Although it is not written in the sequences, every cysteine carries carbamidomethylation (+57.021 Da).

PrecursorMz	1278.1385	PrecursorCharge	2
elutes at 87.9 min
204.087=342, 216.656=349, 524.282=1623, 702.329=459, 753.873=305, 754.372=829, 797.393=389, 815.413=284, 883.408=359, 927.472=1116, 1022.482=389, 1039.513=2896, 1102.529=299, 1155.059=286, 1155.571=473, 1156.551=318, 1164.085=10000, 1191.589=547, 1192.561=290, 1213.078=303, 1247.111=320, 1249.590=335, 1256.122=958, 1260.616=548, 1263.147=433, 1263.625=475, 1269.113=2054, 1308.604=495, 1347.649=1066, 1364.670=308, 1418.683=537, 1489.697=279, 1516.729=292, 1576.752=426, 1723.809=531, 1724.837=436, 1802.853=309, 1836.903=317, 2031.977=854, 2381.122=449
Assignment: IDSVTGEIFSAAPLDRETESVYR (very high)
Calculated mass: 2554.2551 Da; Matched intensity: 82%; Backbone bonds with an ion: 11 of 22; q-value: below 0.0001; Organism: Mus musculus; Precursor neutral mass: 2554.262 Da; Order not shown by the fragments: I1-D2, S3-E7, P13-D15, T18-E19, S20-Y22
Assignments:
204.087=342 unassigned, 216.656=349 unassigned, 524.282=1623 y4, 702.329=459 b7, 753.873=305 y13++, 754.372=829 y6, 797.393=389 y14++, 815.413=284 b8, 883.408=359 y7, 927.472=1116 y16++, 1022.482=389 y8-NH3, 1039.513=2896 y8, 1102.529=299 b11-H2O, 1155.059=286 y21-H2O++, 1155.571=473 y21-NH3++, 1156.551=318 unassigned, 1164.085=10000 y21++, 1191.589=547 b12, 1192.561=290 unassigned, 1213.078=303 y22-NH3++, 1247.111=320 unassigned, 1249.590=335 unassigned, 1256.122=958 unassigned, 1260.616=548 unassigned, 1263.147=433 unassigned, 1263.625=475 unassigned, 1269.113=2054 precursor-H2O++, 1308.604=495 unassigned, 1347.649=1066 y11-NH3, 1364.670=308 y11, 1418.683=537 y12-NH3, 1489.697=279 unassigned, 1516.729=292 b15, 1576.752=426 y14-NH3, 1723.809=531 y15-NH3, 1724.837=436 unassigned, 1802.853=309 unassigned, 1836.903=317 y16-NH3, 2031.977=854 b19, 2381.122=449 b22

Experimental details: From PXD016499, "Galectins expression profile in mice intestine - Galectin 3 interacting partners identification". Organism: Mus musculus. Sample conditions: strain: C57BL/6; material: jejunum enterocytes. Proteolytic enzyme: trypsin. The fragments were produced by HCD.